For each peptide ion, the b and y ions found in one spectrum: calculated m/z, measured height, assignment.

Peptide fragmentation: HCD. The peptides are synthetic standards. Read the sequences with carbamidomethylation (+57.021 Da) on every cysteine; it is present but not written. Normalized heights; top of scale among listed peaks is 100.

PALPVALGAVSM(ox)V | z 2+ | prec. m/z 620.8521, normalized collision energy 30
118.086 18 y1
169.097 70 b2
265.122 64 y2
282.181 78 b3
352.154 100 y3
379.234 12 b4
451.222 21 y4
478.302 23 b5
549.340 63 b6
579.281 29 y6
662.424 56 b7
692.365 12 y7
719.445 26 b8
790.482 53 b9
889.551 20 b10
959.523 20 y10
976.583 8 b11

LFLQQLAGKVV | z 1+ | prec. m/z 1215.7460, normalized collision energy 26
502.302 8 b4
586.392 10 y6
630.361 15 b5
714.451 6 y7
743.445 26 b6
814.482 27 b7
842.509 9 y8
871.504 11 b8
999.599 30 b9
1098.667 100 b10

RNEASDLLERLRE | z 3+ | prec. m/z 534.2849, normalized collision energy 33
148.060 5 y1
236.119 1 b4 2+
271.151 1 b2
287.177 11 y4 2+
304.162 1 y2
337.149 1 b6 2+
393.691 1 b7 2+
400.194 6 b3
408.240 2 y6 2+
417.246 4 y3
464.782 100 y7 2+
471.231 3 b4
522.296 1 y8 2+
558.263 3 b5
592.805 4 b10 2+
601.330 10 y10 2+
649.347 2 b11 2+
665.852 4 y11 2+
673.290 64 b6
722.873 9 y12 2+
786.374 13 b7
899.458 1 b8
1028.501 2 b9

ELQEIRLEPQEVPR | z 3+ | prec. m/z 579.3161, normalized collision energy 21
243.134 11 b2
272.172 4 y2
363.201 100 y6 2+
371.193 3 b3
371.240 8 y3
385.214 3 b6 2+
500.283 8 y4
506.277 7 b8 2+
562.315 24 y9 2+
618.857 16 y10 2+
628.341 3 y5
683.378 25 y11 2+
725.394 26 y6
747.407 25 y12 2+
1011.547 3 b8

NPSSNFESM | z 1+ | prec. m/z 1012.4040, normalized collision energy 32
150.058 10 y1
212.103 100 b2
237.090 41 y2
299.135 31 b3
386.167 56 b4
500.210 44 b5
627.244 13 y5
647.278 54 b6
714.276 16 y6
776.321 21 b7
863.353 11 b8
898.361 40 y8

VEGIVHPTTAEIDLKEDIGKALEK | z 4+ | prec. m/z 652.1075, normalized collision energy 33
147.113 17 y1
229.118 45 b2
276.155 7 y2
286.140 3 b3
379.742 3 y7 2+
389.239 5 y3
460.277 13 y4
565.824 13 y10 2+
622.366 26 y11 2+
645.393 20 y6
657.693 6 y18 3+
679.880 5 y12 2+
703.379 20 y19 3+
736.422 12 y13 2+
758.477 11 y7
793.104 35 y22 3+
836.118 21 y23 3+
836.462 30 y15 2+
873.504 12 y8
886.986 13 y16 2+
937.509 13 y17 2+
986.036 100 y18 2+
1002.547 39 y9
1054.565 12 y19 2+
1130.642 18 y10
1134.579 17 b11
1247.663 6 b12
1358.753 6 y12

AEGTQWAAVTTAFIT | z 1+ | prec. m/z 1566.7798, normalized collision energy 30
359.156 8 b4
487.215 24 b5
673.294 46 b6
744.331 75 b7
815.368 100 b8
914.437 96 b9
1015.484 17 b10
1187.569 11 b12

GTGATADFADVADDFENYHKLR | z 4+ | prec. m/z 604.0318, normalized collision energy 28
159.076 7 b2
175.119 4 y1
287.135 4 b4
288.203 4 y2
388.183 3 b5
415.735 2 y6 2+
416.298 4 y3
459.220 2 b6
469.893 2 y11 3+
480.257 3 y7 2+
502.916 1 y12 3+
553.357 5 y4
553.791 14 y8 2+
574.247 6 b7
611.304 19 y9 2+
668.818 54 y10 2+
704.336 100 y11 2+
716.420 2 y5
721.315 7 b8
753.870 21 y12 2+
792.352 1 b9
811.384 37 y13 2+
830.463 5 y6
846.902 14 y14 2+
907.379 21 b10
920.437 8 y15 2+
959.506 3 y7
977.950 10 y16 2+
1006.448 2 b11
1013.469 4 y17 2+
1106.574 2 y8
1407.665 1 y11